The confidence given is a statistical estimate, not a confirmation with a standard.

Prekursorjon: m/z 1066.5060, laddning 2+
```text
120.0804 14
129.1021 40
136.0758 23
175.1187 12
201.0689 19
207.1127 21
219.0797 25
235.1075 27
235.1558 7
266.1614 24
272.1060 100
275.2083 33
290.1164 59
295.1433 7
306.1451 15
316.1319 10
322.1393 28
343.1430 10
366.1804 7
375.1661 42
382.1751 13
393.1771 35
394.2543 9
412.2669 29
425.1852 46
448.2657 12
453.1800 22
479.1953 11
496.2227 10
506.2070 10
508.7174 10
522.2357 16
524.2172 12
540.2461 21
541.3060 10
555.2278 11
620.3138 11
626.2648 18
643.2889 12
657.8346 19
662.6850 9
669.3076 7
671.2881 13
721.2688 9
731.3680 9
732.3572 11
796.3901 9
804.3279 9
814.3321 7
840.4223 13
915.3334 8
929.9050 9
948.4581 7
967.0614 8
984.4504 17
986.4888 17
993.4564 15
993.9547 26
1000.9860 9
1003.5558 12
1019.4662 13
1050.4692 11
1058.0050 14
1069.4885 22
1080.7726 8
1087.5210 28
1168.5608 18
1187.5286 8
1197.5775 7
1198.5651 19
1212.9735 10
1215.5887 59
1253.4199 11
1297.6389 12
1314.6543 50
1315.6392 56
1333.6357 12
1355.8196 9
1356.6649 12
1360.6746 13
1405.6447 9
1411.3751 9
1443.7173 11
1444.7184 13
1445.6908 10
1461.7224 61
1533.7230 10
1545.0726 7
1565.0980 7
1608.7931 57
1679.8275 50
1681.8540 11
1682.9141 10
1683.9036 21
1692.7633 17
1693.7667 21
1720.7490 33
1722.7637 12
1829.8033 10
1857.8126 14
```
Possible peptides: {"MSAYAFFVQTC(cam)REEHKK": "very strong"}
Chemical formula: C94H142N26O27S2; Calculated monoisotopic mass: 2130.9979 Da; Intensity explained: 66%; Bond coverage: 14 of 16; Protein: High mobility group protein B3 (HMGB3, O15347); Location: 13-29; Species: Homo sapiens
Interpreted peaks:
imm. F: 120.0804
y1-H2O: 129.1021
imm. Y: 136.0758
b2-H2O: 201.0689
int AY-CO: 207.1127
b2: 219.0797
int AY: 235.1075
int HK: 266.1614
b3-H2O: 272.1060
y2: 275.2083
b3: 290.1164
int FF: 295.1433
int AYA: 306.1451
int SAY: 322.1393
int AFF: 366.1804
int YAF: 382.1751
int SAYA: 393.1771
y3-H2O: 394.2543
y3: 412.2669
a4: 425.1852
b4: 453.1800
a5: 496.2227
b5-H2O: 506.2070
b5: 524.2172
y4: 541.3060
a6: 643.2889
y10²⁺: 657.8346
b6: 671.2881
y11²⁺: 731.3680
y12-NH3²⁺: 796.3901
y13²⁺: 840.4223
y15-H2O²⁺: 948.4581
b16-H2O²⁺: 984.4504
y7: 986.4888
b16²⁺: 993.4564
b16²⁺ 13C: 993.9547
y16²⁺: 1000.9860
prec-NH3²⁺: 1058.0050
y8: 1087.5210
y9-H2O: 1197.5775
y9-NH3: 1198.5651
y9: 1215.5887
y10-NH3: 1297.6389
y10: 1314.6543
y11-H2O: 1443.7173
y11-NH3: 1444.7184
y11: 1461.7224
y12: 1608.7931
y13: 1679.8275
b14: 1720.7490
a15: 1829.8033
b15: 1857.8126

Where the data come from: Material from Homo sapiens was analysed. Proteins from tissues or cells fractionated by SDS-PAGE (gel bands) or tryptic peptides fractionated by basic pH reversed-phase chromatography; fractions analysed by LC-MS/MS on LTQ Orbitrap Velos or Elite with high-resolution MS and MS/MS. Recorded for this sample: clinical group: histologically normal; time: fetal; material: ovary; extract: basic reversed-phase peptide fractionation; method: basic reversed-phase fractionation, LTQ Orbitrap Elite; fraction: 02. Proteolytic enzyme: trypsin. The method of fragmentation was HCD.